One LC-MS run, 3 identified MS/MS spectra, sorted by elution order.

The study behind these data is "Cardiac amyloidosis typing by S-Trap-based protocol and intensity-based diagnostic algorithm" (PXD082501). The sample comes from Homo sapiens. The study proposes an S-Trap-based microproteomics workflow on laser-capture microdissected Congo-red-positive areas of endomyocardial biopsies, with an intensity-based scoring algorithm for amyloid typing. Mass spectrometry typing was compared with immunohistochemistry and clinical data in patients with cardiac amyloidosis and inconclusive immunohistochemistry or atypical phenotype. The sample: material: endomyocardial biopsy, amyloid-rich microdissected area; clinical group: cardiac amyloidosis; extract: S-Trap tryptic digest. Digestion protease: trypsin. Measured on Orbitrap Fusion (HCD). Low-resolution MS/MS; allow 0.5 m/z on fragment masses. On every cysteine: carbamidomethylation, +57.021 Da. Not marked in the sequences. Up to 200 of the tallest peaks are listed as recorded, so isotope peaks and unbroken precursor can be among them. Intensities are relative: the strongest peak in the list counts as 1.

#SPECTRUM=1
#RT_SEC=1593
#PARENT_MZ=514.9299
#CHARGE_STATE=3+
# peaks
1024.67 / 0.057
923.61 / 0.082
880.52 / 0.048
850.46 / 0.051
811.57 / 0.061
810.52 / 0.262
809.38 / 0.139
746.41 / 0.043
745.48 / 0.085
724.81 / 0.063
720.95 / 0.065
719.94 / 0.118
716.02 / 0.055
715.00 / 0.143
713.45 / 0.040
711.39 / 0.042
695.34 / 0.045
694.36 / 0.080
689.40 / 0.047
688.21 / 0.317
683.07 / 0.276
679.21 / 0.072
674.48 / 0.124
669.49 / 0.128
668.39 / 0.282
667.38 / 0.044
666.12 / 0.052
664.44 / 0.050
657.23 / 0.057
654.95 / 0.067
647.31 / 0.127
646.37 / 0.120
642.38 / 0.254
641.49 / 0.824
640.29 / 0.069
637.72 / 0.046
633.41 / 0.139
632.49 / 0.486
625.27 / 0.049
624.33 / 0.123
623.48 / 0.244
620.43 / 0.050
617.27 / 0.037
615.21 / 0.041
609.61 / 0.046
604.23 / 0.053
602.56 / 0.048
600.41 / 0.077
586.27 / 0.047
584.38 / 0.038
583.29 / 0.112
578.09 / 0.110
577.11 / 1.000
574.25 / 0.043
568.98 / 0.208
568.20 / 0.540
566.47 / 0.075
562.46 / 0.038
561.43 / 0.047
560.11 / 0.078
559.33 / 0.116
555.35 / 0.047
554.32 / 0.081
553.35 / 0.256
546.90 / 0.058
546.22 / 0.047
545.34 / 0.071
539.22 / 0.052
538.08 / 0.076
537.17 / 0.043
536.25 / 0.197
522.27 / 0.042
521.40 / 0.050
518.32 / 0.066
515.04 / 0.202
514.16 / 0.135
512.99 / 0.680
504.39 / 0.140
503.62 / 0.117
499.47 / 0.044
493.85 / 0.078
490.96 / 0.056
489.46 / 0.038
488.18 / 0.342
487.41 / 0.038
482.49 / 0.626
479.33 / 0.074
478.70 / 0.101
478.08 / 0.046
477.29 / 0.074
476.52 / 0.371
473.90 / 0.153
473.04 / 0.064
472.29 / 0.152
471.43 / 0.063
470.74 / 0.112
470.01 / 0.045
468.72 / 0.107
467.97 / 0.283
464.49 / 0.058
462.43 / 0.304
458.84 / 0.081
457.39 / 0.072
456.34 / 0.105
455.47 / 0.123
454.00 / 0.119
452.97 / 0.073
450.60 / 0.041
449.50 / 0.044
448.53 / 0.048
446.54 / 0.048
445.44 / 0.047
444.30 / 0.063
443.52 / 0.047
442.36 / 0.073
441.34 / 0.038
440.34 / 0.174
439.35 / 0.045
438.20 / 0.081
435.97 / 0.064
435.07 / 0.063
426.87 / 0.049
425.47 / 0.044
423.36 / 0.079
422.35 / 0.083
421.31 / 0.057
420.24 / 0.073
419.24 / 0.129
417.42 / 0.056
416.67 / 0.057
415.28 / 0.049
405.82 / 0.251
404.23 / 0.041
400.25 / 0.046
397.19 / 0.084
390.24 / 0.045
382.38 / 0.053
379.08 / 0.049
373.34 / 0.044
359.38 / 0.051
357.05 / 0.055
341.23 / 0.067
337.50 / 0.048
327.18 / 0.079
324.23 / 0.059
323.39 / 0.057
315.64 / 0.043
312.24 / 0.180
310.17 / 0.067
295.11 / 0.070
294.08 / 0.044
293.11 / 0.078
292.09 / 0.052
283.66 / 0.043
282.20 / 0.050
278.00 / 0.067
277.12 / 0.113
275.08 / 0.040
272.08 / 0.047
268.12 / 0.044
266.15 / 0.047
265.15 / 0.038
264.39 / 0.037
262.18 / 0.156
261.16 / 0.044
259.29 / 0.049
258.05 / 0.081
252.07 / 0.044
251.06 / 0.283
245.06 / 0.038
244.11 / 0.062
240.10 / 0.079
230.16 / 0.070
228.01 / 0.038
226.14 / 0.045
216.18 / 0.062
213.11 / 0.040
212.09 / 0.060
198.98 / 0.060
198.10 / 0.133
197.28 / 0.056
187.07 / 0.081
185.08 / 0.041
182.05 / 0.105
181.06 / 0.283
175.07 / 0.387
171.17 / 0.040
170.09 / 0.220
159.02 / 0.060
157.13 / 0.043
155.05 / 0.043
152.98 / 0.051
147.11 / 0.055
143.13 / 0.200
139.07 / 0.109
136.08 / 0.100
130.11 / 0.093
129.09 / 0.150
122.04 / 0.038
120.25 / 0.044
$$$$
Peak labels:
mz,ion
175.07,y1
312.24,y2
440.34,y3
553.35,y4
668.39,y5
810.52,y6
405.82,y6^2
923.61,y7
462.43,y7^2
1024.67,y8
577.11,y9^2
641.49,y10^2
715.00,y11^2
262.18,b2
438.20,b7^2
632.49,y10-H2O^2
441.34,y3 M+1
554.32,y4 M+1
669.49,y5 M+1
811.57,y6 M+1
Candidates:
- NM[Oxidation]EQTIK[Methyl]DLQHR (0.90)
Molecular formula: C63H107N21O22S
Matched intensity: 24%
Cleavages seen: 11 of 11

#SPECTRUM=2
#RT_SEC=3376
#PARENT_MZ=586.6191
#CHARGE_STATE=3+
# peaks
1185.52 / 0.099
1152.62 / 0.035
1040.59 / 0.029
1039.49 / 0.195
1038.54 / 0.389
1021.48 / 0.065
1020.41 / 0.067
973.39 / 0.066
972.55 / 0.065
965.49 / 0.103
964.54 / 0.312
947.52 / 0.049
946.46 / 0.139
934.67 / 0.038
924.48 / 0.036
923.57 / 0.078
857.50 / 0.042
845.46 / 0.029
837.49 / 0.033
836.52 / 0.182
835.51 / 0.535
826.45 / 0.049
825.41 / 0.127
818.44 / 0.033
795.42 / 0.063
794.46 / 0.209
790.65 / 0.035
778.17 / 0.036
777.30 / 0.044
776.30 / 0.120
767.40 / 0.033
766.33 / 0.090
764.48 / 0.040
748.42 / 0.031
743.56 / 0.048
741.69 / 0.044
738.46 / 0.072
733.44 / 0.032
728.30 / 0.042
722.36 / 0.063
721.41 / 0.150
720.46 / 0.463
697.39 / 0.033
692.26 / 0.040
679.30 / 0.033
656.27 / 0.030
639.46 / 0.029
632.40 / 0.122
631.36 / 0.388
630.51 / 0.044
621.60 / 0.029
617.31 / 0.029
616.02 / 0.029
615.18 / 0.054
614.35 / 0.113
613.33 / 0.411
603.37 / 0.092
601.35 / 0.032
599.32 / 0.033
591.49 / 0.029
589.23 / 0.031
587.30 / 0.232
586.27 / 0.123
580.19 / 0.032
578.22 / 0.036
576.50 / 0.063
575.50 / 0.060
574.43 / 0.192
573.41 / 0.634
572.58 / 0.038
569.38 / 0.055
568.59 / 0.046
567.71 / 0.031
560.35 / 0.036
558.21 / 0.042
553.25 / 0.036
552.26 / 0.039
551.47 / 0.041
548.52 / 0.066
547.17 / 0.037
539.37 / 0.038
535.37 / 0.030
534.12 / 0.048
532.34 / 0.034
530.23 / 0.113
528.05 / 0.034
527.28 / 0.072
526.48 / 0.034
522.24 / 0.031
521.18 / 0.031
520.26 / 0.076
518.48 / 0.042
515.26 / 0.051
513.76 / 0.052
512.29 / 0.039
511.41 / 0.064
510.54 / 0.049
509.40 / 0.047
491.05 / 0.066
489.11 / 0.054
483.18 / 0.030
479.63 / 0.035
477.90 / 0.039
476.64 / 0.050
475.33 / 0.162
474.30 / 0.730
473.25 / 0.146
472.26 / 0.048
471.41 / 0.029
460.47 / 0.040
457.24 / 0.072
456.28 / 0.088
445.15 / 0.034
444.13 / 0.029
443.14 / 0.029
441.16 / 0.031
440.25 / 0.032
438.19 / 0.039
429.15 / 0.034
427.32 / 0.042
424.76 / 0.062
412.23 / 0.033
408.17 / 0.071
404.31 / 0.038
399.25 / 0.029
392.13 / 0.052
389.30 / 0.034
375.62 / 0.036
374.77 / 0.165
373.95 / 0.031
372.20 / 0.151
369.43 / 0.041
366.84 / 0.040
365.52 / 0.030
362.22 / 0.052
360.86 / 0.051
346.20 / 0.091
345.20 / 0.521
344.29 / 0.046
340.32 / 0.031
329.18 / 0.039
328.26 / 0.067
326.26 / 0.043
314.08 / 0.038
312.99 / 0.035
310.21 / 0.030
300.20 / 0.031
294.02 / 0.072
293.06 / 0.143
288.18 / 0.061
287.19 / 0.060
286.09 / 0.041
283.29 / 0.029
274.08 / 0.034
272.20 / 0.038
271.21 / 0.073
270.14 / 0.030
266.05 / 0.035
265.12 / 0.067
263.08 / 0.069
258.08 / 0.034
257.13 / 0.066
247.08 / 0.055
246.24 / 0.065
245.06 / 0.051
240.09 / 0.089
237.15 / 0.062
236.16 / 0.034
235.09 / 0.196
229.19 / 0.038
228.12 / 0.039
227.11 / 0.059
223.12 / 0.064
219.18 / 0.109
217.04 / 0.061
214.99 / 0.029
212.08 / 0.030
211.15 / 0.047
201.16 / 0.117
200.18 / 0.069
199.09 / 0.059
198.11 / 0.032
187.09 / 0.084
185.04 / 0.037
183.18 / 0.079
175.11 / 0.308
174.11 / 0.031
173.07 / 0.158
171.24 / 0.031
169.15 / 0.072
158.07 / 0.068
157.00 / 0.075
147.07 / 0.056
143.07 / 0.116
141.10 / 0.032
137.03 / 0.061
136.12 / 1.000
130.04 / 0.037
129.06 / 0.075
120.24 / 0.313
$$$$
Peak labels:
mz,ion
175.11,y1
345.20,y3
474.30,y4
573.41,y5
720.46,y6
835.51,y7
964.54,y8
372.20,b3
473.25,b4
530.23,b5
631.36,b6
794.46,b7
1038.54,b9
1185.52,b10
240.09,b2-NH3
613.33,b6-H2O
603.37,a6
456.28,b4-NH3 or y4-H2O
120.24,immonium F
136.12,immonium Y
475.33,y4 M+1
574.43,y5 M+1
632.40,b6 M+1
721.41,y6 M+1
795.42,b7 M+1
836.52,y7 M+1
965.49,y8 M+1
1039.49,b9 M+1
Candidates:
- NK[Methyl]DTGTYEDFVEGLR (0.85)
- something else (0.15)
Molecular formula: C76H116N20O28
Matched intensity: 47%
Cleavages seen: 11 of 14
From protein: Myosin light chain 3 (MYL3, P08590)
Species: Homo sapiens

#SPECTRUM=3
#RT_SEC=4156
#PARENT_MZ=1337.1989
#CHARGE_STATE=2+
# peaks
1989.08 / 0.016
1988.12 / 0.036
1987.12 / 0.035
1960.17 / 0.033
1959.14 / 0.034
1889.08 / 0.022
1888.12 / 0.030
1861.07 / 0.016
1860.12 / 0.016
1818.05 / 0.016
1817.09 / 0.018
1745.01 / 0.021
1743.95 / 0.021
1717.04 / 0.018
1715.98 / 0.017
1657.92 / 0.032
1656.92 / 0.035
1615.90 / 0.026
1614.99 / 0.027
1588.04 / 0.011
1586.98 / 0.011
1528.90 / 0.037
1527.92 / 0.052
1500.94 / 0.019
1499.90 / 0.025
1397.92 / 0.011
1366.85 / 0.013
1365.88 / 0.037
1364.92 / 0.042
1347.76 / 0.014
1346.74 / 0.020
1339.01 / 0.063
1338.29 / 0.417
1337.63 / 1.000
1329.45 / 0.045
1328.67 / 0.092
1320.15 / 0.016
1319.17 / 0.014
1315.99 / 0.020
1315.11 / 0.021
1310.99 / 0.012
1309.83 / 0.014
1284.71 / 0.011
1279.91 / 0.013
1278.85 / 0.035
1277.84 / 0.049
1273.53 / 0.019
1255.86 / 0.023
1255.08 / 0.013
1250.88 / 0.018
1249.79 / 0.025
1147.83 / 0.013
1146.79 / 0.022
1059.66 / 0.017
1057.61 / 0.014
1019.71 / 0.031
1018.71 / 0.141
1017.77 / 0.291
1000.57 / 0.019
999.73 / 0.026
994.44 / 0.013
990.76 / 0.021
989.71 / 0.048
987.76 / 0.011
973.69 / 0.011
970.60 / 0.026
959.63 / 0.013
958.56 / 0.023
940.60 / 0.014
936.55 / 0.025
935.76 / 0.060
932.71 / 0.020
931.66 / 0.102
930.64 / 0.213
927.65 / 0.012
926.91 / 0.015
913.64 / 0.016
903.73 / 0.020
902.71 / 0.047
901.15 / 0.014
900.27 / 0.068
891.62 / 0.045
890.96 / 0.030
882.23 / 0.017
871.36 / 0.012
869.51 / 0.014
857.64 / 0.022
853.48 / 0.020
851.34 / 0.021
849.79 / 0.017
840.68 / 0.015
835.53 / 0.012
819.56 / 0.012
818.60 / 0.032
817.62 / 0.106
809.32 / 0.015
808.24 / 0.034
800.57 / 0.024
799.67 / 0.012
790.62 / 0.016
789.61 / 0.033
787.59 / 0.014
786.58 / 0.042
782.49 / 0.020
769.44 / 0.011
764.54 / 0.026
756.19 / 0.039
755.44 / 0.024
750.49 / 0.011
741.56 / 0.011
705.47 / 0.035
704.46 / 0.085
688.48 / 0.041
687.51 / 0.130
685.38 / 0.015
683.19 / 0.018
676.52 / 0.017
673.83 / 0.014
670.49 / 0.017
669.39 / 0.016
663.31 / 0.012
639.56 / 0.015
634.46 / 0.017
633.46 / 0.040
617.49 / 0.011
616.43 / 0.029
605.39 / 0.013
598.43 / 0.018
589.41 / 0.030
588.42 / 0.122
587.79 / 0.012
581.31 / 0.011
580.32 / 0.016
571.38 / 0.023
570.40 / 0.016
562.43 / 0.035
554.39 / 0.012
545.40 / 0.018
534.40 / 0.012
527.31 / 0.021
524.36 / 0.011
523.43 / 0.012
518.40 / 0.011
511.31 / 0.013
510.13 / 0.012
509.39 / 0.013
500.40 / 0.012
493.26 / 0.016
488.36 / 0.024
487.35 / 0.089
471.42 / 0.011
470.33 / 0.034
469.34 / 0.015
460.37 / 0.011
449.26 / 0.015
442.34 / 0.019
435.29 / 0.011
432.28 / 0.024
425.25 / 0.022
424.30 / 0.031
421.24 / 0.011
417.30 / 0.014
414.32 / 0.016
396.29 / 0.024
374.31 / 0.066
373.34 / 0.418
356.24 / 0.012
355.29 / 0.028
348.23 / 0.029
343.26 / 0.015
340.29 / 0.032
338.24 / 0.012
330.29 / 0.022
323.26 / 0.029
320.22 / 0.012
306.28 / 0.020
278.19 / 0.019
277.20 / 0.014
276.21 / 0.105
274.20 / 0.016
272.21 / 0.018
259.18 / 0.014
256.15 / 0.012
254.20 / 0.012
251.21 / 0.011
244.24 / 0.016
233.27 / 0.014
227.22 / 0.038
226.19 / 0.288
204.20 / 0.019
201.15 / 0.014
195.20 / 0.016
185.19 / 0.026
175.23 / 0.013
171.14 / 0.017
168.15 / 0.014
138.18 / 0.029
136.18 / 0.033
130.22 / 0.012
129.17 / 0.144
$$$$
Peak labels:
mz,ion
276.21,y2
373.34,y3
487.35,y4
588.42,y5
687.51,y6
786.58,y7
857.64,y8
958.56,y9
1059.66,y10
1146.79,y11
1309.83,y12
1656.92,y15
1743.95,y16
185.19,b1
348.23,b2
449.26,b3
562.43,b4
633.46,b5
704.46,b6
817.62,b7
930.64,b8
1017.77,b9
1277.84,b11
1364.92,b12
1527.92,b13
1614.99,b14
808.24,b14^2
1715.98,b15
1817.09,b16
1888.12,b17
1987.12,b18
355.29,y3-H2O
469.34,y4-H2O
470.33,y4-NH3
570.40,y5-H2O
571.38,y5-NH3
670.49,y6-NH3
940.60,y9-H2O
330.29,b2-H2O
432.28,b3-NH3
545.40,b4-NH3
616.43,b5-NH3
799.67,b7-H2O
800.57,b7-NH3
913.64,b8-NH3
999.73,b9-H2O
1346.74,b12-H2O
900.27,b16-H2O^2
935.76,b17-H2O^2
320.22,a2
534.40,a4
676.52,a6
789.61,a7
902.71,a8
989.71,a9
1249.79,a11
1959.14,a18
136.18,immonium Y
374.31,y3 M+1
471.42,y4-NH3 M+1
488.36,y4 M+1
589.41,y5 M+1
617.49,b5-NH3 M+1
634.46,b5 M+1
688.48,y6 M+1
705.47,b6 M+1
787.59,y7 M+1
818.60,b7 M+1
931.66,b8 M+1
959.63,y9 M+1
1018.71,b9 M+1
1147.83,y11 M+1
1278.85,b11 M+1
1310.99,y12 M+1
1347.76,b12-H2O M+1
1365.88,b12 M+1
1528.90,b13 M+1
1615.90,b14 M+1
1657.92,y15 M+1
1717.04,b15 M+1
1745.01,y16 M+1
1818.05,b16 M+1
1889.08,b17 M+1
1988.12,b18 M+1
Candidates:
- [Formyl]-RYTIAALLSPYSYSTTAVVTNPKE (0.85)
- something else (0.15)
Molecular formula: C121H189N29O39
Matched intensity: 49%
Cleavages seen: 21 of 23
From protein: Transthyretin (TTR, P02766)
Species: Homo sapiens